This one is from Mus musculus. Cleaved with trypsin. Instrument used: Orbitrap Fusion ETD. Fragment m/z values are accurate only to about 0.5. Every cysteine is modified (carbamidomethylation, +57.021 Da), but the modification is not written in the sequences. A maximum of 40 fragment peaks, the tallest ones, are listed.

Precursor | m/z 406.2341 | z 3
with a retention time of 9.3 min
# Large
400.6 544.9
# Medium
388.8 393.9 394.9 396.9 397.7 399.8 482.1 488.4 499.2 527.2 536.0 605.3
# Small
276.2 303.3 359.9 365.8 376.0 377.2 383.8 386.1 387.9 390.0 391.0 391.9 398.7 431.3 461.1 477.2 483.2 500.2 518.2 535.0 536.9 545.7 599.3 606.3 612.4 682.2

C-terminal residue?
Lysine, i.e. K.

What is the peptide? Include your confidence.
KIDAAISNKEK (secure, 99%)

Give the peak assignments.
y2	276.2
y5++	303.3
y6++	359.9
parent-H2O+++	400.6
y9++	488.4
b5	499.2
y4	518.2
b10++ or y10-H2O++	536.0
y10++	544.9
y5	605.3
y5 iso1	606.3
b6	612.4

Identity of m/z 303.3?
m/z 303.3 is labelled y5++, which refers to the last 5 residues (SNKEK), charge 2+.

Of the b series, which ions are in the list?
b5 and b6.

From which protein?
Stromelysin-1 (Mmp3, P28862), residues 387 to 397.

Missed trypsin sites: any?
Missed cleavages: 2; C-terminal to K1 and K9.